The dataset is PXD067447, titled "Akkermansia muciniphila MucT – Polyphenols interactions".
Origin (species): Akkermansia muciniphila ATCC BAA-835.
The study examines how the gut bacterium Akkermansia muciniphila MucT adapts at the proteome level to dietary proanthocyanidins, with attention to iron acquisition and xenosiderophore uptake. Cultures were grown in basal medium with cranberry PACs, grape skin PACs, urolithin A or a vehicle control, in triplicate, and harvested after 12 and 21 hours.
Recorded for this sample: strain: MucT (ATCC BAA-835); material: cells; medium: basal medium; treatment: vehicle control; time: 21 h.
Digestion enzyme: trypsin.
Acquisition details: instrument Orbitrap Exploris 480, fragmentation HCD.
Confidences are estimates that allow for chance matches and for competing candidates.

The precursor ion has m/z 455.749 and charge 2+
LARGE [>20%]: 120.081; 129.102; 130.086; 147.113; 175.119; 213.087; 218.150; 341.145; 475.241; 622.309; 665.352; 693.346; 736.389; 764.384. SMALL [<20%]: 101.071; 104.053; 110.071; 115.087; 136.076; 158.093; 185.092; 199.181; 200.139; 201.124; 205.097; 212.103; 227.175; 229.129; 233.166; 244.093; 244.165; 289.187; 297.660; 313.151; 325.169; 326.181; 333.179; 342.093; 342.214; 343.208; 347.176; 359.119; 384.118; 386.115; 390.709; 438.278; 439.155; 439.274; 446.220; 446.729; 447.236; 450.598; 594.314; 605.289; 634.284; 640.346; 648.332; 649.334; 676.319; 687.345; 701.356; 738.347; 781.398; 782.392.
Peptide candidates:
  NRGFFAAK | 99%
PTMs: none | Chemical formula: C42H63N13O10 | Monoisotopic mass: 909.4821 Da | Matched intensity: 60% | Bonds covered: 5 of 7 | Protein match: Hydrogenase accessory protein HypB (Amuc_1398, B2UKU9) | Species: Akkermansia muciniphila | Order taken from the database: N1-R2, G3-F4
Annotated peaks: {"147.11": "y1", "218.15": "y2", "289.19": "y3", "640.35": "y6", "475.24": "b4", "622.31": "b5", "693.35": "b6", "347.18": "b6(2+)", "764.38": "b7", "129.10": "y1-H2O", "130.09": "y1-NH3", "200.14": "y2-H2O", "201.12": "y2-NH3", "676.32": "b6-NH3", "594.31": "a5", "665.35": "a6", "736.39": "a7", "447.24": "precursor-NH3(2+)", "205.10": "int(GF)", "120.08": "imm(F)"}